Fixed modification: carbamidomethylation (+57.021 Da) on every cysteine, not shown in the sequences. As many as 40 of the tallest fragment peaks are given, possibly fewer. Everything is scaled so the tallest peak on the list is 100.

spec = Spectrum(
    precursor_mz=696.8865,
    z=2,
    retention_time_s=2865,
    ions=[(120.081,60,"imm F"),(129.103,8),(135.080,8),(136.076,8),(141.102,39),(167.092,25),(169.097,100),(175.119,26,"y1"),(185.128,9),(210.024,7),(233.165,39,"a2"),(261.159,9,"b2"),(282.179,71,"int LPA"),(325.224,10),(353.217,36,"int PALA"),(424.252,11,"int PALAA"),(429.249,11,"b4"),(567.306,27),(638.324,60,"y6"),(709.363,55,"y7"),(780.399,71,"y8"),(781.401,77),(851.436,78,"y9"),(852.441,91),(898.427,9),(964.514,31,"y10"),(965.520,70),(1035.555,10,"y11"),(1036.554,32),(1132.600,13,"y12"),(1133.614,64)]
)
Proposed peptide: FLPALAAAGTGTFR [99%]
Calculated mass: 1391.7561 Da
Error: +1.7 ppm
Intensity explained: 50%
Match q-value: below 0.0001
From protein: 3-phosphoshikimate 1-carboxyvinyltransferase (aroA, A0A9R0P4Z8)
Position in protein: 86-99
Taxon: Amycolatopsis mediterranei
Measured neutral mass: 1391.758 Da

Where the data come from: Origin (species): Amycolatopsis mediterranei S699. Sample details: material: cells. The peptides come from proteins digested with trypsin. Data were collected on Q Exactive.